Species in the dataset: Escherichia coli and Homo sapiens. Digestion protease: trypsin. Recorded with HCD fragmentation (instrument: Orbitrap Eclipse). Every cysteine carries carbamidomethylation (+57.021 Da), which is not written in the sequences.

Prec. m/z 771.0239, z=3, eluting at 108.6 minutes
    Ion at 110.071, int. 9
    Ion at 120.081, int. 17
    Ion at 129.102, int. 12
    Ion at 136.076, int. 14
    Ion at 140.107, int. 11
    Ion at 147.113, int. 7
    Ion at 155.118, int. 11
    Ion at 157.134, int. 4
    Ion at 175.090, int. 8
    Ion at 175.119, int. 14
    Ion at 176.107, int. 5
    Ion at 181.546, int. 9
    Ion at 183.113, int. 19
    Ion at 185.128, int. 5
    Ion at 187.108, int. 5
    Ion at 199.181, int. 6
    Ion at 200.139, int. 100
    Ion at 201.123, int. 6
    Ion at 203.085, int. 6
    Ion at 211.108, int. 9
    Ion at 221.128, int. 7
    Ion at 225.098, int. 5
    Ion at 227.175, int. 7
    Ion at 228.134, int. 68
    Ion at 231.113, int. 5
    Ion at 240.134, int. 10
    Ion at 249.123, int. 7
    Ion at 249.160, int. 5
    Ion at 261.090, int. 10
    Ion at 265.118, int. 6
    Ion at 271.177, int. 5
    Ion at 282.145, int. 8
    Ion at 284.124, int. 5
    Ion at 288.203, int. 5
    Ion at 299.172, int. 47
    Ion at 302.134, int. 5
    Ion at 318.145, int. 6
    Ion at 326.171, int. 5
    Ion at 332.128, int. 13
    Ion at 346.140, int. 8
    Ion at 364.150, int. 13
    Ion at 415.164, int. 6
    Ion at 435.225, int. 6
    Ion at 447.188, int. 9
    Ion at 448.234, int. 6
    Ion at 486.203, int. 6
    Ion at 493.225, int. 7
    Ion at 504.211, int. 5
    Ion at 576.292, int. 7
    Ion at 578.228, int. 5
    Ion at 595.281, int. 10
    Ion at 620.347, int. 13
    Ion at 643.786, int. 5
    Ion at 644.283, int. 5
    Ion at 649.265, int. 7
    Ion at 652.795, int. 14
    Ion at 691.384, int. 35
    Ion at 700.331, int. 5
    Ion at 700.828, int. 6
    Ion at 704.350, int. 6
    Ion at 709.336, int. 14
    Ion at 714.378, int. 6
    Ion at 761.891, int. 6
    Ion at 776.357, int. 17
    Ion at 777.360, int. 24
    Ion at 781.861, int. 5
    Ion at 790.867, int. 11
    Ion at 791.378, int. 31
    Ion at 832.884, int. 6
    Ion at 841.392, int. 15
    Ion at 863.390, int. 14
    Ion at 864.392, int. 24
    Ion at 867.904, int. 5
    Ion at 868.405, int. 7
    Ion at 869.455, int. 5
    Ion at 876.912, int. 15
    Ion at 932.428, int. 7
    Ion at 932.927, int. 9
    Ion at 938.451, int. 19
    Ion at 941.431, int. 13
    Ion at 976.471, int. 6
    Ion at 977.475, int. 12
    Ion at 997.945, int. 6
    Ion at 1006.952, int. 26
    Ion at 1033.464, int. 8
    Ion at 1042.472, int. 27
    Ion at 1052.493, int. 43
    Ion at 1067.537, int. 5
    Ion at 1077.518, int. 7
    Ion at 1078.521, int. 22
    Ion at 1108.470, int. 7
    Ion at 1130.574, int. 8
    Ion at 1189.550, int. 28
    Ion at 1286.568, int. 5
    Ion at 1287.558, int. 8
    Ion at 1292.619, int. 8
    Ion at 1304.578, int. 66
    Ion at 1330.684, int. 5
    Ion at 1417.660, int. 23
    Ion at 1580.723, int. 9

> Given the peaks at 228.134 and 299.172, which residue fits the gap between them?
A difference of 71.038 is observed; it matches alanine (A), residue mass 71.037.

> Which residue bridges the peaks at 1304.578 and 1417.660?
Between the peaks lies a gap of 113.082, matching leucine or isoleucine (L/I), for which the residue mass is 113.084.

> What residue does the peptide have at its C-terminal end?
R (arginine).

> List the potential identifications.
NLAMEATYIN[Deamidated]HNFSQQCLR
How sure: 99%

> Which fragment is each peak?
a2: 200.14
b2: 228.13
y10: 1304.58
b3: 299.17
y8: 1052.49
y6: 791.38
y9: 1189.55
y17(2+): 1042.47
y16(2+): 1006.95
y11: 1417.66
y7: 938.45
Imm-F: 120.08
y13(2+): 841.39
y14(2+): 876.91
y1: 175.12
y11(2+): 709.34
Imm-Y: 136.08
y10(2+): 652.80
internal-AME: 332.13
y15(2+): 941.43
y12(2+): 790.87
y9(2+): 595.28
internal-ME: 261.09
b2-17: 211.11
y12: 1580.72
y15-17(2+): 932.93
Imm-H: 110.07
b3-17: 282.15
y17-18(2+): 1033.46
y10-17: 1287.56
internal-AM-28: 175.09
b16(2+): 932.43
y14-18(2+) isotope: 868.41
y4: 576.29
internal-AM: 203.09
y3: 448.23
y11-17(2+): 700.83
y13-17(2+): 832.88
y16-18(2+): 997.95
internal-TY: 265.12
y5: 704.35
y10-17(2+): 644.28
internal-EAT: 302.13
internal-LA: 185.13
internal-EAT-18: 284.12
y10-18(2+): 643.79
y14-18(2+): 867.90
y12-18(2+): 781.86
y2: 288.20
a3: 271.18
y10-18: 1286.57
y11-18(2+): 700.33
internal-LA-28: 157.13